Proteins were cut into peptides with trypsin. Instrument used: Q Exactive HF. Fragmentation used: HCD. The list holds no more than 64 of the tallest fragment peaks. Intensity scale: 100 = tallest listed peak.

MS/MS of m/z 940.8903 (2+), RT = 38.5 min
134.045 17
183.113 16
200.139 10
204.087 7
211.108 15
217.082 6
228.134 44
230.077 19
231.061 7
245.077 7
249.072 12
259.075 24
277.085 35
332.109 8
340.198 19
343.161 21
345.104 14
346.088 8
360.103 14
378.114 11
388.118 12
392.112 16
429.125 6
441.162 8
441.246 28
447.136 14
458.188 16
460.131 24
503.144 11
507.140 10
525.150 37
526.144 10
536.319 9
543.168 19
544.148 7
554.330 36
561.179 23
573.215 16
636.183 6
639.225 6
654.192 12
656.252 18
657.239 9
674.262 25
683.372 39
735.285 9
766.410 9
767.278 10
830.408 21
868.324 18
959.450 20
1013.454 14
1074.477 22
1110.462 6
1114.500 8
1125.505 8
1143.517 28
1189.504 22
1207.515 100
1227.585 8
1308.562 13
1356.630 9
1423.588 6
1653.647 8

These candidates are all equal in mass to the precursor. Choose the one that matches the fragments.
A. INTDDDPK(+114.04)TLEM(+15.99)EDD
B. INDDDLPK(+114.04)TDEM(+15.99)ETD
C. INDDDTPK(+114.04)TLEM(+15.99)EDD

Which one? C, INDDDTPK(+114.04)TLEM(+15.99)EDD. Per candidate, the matched b and y ions number 16 for A, 8 for B and 21 for C.

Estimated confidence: 0.99
Fragment matches: 134.05 y1, 200.14 a2, 211.11 b2-NH3, 217.08 internal-DT, 228.13 b2, 230.08 internal-ND, 231.06 y2-H2O, 245.08 internal-ED, 249.07 y2, 259.08 internal-EM(+15.99)-H2O, 277.09 internal-EM(+15.99), 332.11 internal-DDT, 340.20 internal-PK(+114.04), 343.16 b3, 345.10 internal-NDD, 346.09 internal-DDD, 360.10 y3-H2O, 378.11 y3, 392.11 internal-M(+15.99)ED, 441.16 b4-NH3, 441.25 internal-TPK(+114.04), 447.14 internal-DDDT, 458.19 b4, 460.13 internal-NDDD, 507.14 y4-H2O, 525.15 y4, 554.33 internal-PK(+114.04)TL, 573.22 b5, 636.18 y5-H2O, 654.19 y5, 656.25 b6-H2O, 657.24 b6-NH3, 674.26 b6, 683.37 internal-PK(+114.04)TLE, 767.28 y6, 830.41 internal-PK(+114.04)TLEM(+15.99), 868.32 y7, 1013.45 b8, 1110.46 y8, 1114.50 b9, 1143.52 y9-CH4SO, 1189.50 y9-H2O, 1207.52 y9, 1227.59 b10, 1308.56 y10, 1356.63 b11, 1423.59 y11, 1653.65 y13